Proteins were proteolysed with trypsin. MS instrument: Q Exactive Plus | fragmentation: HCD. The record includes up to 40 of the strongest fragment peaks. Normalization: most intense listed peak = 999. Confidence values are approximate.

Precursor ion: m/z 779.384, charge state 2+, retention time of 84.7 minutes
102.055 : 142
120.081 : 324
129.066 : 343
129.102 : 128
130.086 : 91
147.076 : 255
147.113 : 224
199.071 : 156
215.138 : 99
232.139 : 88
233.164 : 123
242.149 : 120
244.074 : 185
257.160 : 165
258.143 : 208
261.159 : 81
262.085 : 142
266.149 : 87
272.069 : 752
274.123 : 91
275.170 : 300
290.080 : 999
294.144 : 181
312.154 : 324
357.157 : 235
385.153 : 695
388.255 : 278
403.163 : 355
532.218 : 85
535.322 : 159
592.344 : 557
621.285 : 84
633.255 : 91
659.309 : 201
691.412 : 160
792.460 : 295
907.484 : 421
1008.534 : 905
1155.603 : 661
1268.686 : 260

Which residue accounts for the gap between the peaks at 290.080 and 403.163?
A difference of 113.083 is observed; it matches leucine or isoleucine (L/I), residue mass 113.084.

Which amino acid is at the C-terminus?
Residue: lysine (K).

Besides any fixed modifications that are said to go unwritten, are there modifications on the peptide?
Yes, namely carbamidomethylation on C2.

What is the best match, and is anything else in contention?
EC[Carbamidomethyl]LFTDTVGFIQK - confident, 99%

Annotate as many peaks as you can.
102.055 → a1
120.081 → imm F
129.102 → y1-H2O
130.086 → y1-NH3
147.113 → y1
233.164 → internal-LF-CO
242.149 → internal-IQ
257.160 → y2-H2O
258.143 → y2-NH3
261.159 → internal-LF
262.085 → a2
272.069 → b2-H2O
274.123 → internal-C[Carbamidomethyl]L
275.170 → y2
290.080 → b2
385.153 → b3-H2O
388.255 → y3
403.163 → b3
532.218 → b4-H2O
535.322 → y4
592.344 → y5
691.412 → y6
792.460 → y7
907.484 → y8
1008.534 → y9
1155.603 → y10
1268.686 → y11

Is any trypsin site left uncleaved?
None.